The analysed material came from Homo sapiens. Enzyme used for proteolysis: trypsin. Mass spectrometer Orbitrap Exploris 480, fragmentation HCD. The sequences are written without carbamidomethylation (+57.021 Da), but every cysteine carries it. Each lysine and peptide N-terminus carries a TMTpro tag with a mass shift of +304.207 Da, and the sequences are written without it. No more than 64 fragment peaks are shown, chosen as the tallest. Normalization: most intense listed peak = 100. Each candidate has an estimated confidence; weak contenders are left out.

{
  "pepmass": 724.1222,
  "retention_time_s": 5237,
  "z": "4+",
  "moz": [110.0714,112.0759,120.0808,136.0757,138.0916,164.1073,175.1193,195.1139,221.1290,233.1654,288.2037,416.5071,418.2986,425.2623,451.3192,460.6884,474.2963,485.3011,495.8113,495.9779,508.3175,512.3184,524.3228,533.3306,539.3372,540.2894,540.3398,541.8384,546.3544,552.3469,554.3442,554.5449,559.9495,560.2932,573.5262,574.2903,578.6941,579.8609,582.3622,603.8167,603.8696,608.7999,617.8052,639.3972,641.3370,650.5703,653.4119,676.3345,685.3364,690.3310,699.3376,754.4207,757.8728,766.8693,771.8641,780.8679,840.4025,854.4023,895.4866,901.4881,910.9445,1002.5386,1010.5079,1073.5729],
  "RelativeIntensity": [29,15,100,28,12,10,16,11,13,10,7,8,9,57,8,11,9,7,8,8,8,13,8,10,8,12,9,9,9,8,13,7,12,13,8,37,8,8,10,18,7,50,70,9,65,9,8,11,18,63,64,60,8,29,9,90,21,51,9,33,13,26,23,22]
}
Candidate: LQEGYDHSYYFIATFITDHIR
Probability: 90%
Modified residues: only the fixed ones
Molecular formula: C129[13C]7H194N30[15N]2O38
Monoisotopic mass: 2892.4407 Da
Precursor error: +6.5 ppm
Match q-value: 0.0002
Neutral mass: 2892.460 Da
Residues the ladder does not order: E3-Y5
Fragment ions:
  110.07 immonium H
  120.08 immonium F
  136.08 immonium Y
  175.12 y1
  288.20 y2
  418.30 b1
  425.26 y3
  540.29 y4
  546.35 b2
  574.29 b7++
  608.80 b8-H2O++
  617.81 b8++
  641.34 y5
  690.33 b9-H2O++
  699.34 b9++
  754.42 y6
  771.86 b10-H2O++
  780.87 b10++
  854.40 b11++
  895.49 b5
  901.49 y7
  910.94 b12++
  1002.54 y8
  1010.51 b6
  1073.57 y9